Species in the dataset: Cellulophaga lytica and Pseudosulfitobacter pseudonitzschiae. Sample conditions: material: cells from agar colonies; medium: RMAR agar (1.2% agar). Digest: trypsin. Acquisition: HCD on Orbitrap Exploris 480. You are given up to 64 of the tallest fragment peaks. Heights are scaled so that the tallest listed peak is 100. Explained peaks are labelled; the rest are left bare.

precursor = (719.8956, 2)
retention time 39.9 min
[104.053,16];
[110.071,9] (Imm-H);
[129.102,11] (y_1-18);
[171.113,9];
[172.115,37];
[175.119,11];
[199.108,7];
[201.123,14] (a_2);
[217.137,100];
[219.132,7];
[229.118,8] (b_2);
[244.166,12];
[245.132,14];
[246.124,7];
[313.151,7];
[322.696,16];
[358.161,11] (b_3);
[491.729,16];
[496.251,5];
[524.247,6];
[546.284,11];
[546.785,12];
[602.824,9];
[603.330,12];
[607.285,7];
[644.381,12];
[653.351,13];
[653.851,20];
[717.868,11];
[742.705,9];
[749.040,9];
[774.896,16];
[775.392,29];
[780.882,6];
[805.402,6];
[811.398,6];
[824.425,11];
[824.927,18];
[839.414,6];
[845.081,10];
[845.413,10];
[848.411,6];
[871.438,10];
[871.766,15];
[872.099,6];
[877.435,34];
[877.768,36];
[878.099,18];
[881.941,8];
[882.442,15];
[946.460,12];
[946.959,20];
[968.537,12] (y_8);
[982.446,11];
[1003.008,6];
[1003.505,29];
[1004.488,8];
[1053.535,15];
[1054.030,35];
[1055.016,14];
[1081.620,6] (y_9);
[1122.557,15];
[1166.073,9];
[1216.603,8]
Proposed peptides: {"DIEIDELITHIK": "very likely, 90%"}
PTMs: none
Chemical formula: C64H107N15O22
Mass error: +3.6 ppm
Bond coverage: 3 of 11
Neutral mass: 1437.777 Da